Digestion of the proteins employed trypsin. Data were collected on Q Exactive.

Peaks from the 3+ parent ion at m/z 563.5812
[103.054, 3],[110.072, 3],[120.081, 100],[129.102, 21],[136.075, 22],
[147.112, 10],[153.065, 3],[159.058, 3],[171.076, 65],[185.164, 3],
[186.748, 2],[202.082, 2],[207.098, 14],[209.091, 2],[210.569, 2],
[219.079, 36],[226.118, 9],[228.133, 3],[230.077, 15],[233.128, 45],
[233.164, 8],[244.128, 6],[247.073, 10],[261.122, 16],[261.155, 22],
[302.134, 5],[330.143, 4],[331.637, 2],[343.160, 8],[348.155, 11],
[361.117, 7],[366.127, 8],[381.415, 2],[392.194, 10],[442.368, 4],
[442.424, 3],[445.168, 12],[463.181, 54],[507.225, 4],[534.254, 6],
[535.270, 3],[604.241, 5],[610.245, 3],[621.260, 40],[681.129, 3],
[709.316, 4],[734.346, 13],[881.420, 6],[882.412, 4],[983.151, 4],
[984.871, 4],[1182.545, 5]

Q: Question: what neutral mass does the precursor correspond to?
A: That works out to 1687.722 Da: (m/z − 1.00728) × 3.

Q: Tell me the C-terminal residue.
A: Residue: lysine (K).

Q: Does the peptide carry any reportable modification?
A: No.

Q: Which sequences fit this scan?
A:
- DMPYSDVFINDMNK | firm

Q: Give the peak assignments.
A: 120.081: immonium F; 129.102: y1-H2O; 136.075: immonium Y; 147.112: y1; 202.082: ND-CO internal; 219.079: a2; 228.133: IN internal; 230.077: ND internal; 233.128: PY-CO internal; 244.128: y2-NH3; 247.073: b2; 261.122: PY internal; 261.155: y2; 302.134: y5-H2O(2+); 330.143: PYS-H2O internal; 343.160: IND internal; 348.155: PYS internal; 361.117: NDM internal; 366.127: YSD internal; 392.194: y3; 463.181: PYSD internal; 507.225: y4; 604.241: y5-NH3; 621.260: y5; 709.316: PYSDVF internal; 734.346: y6; 881.420: y7; 1182.545: y10

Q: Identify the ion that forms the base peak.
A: The annotation at m/z 120.081 is immonium F, which stands for the immonium ion of phenylalanine.

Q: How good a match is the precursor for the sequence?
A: From the calculated m/z, 563.5813, an error of -0.3 ppm follows.

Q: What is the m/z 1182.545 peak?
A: mz=1182.545; ion=y10; description=the last 10 residues (SDVFINDMNK), charge 1+